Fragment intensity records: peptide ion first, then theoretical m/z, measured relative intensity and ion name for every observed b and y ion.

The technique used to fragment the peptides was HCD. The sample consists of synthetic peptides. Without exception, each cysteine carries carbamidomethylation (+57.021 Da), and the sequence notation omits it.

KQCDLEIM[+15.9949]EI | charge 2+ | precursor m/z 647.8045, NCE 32
132.102  27 [y1]
257.161  10 [b2]
261.145  7 [y2]
323.155  2 [b5++]
387.676  12 [b6++]
408.180  46 [y3]
417.191  10 [b3]
444.218  9 [b7++]
517.736  9 [b8++]
521.264  6 [y4]
532.218  20 [b4]
645.302  27 [b5]
774.345  100 [b6]
887.429  84 [b7]
1034.464  18 [b8]
1163.507  11 [b9]

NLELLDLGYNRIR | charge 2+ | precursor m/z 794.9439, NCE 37
175.119  22 [y1]
228.134  57 [b2]
288.203  6 [y2]
357.177  43 [b3]
389.720  4 [y6++]
444.304  3 [y3]
446.262  100 [y7++]
470.261  9 [b4]
503.775  4 [y8++]
558.347  2 [y4]
560.317  4 [y9++]
583.345  2 [b5]
616.859  13 [y10++]
681.380  7 [y11++]
698.372  2 [b6]
721.410  2 [y5]
737.922  3 [y12++]
778.432  9 [y6]
868.477  1 [b8]
891.516  17 [y7]
1006.543  8 [y8]
1119.627  5 [y9]
1232.711  4 [y10]
1301.685  5 [b11]
1361.754  3 [y11]
1414.769  1 [b12]

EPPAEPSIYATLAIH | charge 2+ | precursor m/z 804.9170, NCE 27
156.077  15 [y1]
227.103  7 [b2]
269.161  7 [y2]
324.155  1 [b3]
340.198  4 [y3]
395.193  5 [b4]
453.282  4 [y4]
524.235  7 [b5]
543.303  12 [y10++]
554.330  6 [y5]
607.824  1 [y11++]
625.367  6 [y6]
691.869  14 [y13++]
740.396  15 [y14++]
788.430  14 [y7]
821.404  2 [b8]
901.514  3 [y8]
984.467  1 [b9]
988.546  4 [y9]
1085.599  100 [y10]
1214.642  6 [y11]
1285.679  2 [y12]
1340.673  1 [b13]
1382.731  18 [y13]
1453.757  1 [b14]

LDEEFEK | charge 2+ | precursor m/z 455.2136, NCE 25
147.113  6 [y1]
229.118  30 [b2]
276.155  5 [y2]
341.158  1 [y5++]
358.161  3 [b3]
398.672  1 [y6++]
423.224  8 [y3]
487.203  1 [b4]
552.266  10 [y4]
634.272  1 [b5]
681.309  62 [y5]
763.314  1 [b6]
796.336  100 [y6]

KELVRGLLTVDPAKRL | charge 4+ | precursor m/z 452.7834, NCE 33
132.102  48 [y1]
258.145  2 [b2]
288.203  3 [y2]
292.698  100 [y5++]
350.211  6 [y6++]
398.756  3 [b7++]
399.745  2 [y7++]
416.298  16 [y3]
450.269  2 [y8++]
455.298  9 [b8++]
470.297  2 [b4]
479.968  1 [y13+++]
487.335  25 [y4]
505.821  13 [b9++]
506.811  3 [y9++]
517.663  4 [y14+++]
555.356  4 [b10++]
560.677  5 [y15+++]
584.388  34 [y5]
612.869  12 [b11++]
683.420  1 [b6]
699.415  8 [y6]
796.504  1 [b7]
798.483  2 [y7]
909.588  2 [b8]

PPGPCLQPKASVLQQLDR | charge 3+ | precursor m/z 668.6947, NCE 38
175.119  100 [y1]
195.113  9 [b2]
266.148  3 [y4++]
290.146  4 [y2]
403.230  13 [y3]
509.218  26 [b5]
523.776  3 [b10++]
531.289  27 [y4]
622.302  22 [b6]
627.862  5 [y11++]
659.347  34 [y5]
750.360  50 [b7]
772.431  60 [y6]
871.500  19 [y7]
876.975  4 [y15++]
905.486  13 [y16++]
954.012  13 [y17++]
958.532  68 [y8]
1029.569  85 [y9]
1157.664  12 [y10]
1254.716  56 [y11]

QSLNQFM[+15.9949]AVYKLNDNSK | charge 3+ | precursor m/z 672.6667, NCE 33
147.113  55 [y1]
216.098  24 [b2]
234.145  33 [y2]
329.182  10 [b3]
348.188  41 [y3]
409.722  10 [y7++]
463.215  18 [y4]
491.254  11 [y8++]
540.788  8 [y9++]
576.306  21 [y10++]
577.258  60 [y5]
649.824  19 [y11++]
690.342  81 [y6]
723.358  33 [y12++]
787.388  8 [y13++]
818.437  57 [y7]
844.409  27 [y14++]
900.951  8 [y15++]
944.467  8 [y16++]
981.500  100 [y8]
1080.568  27 [y9]
1151.605  37 [y10]

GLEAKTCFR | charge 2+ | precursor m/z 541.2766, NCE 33
171.113  60 [b2]
175.119  12 [y1]
300.155  36 [b3]
322.187  6 [y2]
356.184  14 [y5++]
371.193  8 [b4]
391.703  31 [y6++]
456.224  28 [y7++]
482.218  20 [y3]
499.287  1 [b5]
512.766  12 [y8++]
583.266  100 [y4]
600.335  3 [b6]
711.361  60 [y5]
760.366  1 [b7]
782.398  80 [y6]
907.434  1 [b8]
911.440  59 [y7]

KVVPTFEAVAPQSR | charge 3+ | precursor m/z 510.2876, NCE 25
175.119  1 [y1]
244.135  32 [y4++]
262.151  1 [y2]
279.653  14 [y5++]
327.239  15 [b3]
329.188  4 [y6++]
390.210  5 [y3]
401.229  10 [b7++]
436.747  25 [b8++]
486.282  7 [b9++]
487.262  100 [y4]
521.800  4 [b10++]
525.340  6 [b5]
558.299  59 [y5]
601.812  4 [y11++]
657.368  26 [y6]
672.408  11 [b6]
728.405  18 [y7]
801.451  22 [b7]
857.448  4 [y8]
872.488  51 [b8]
971.556  16 [b9]
1042.593  4 [b10]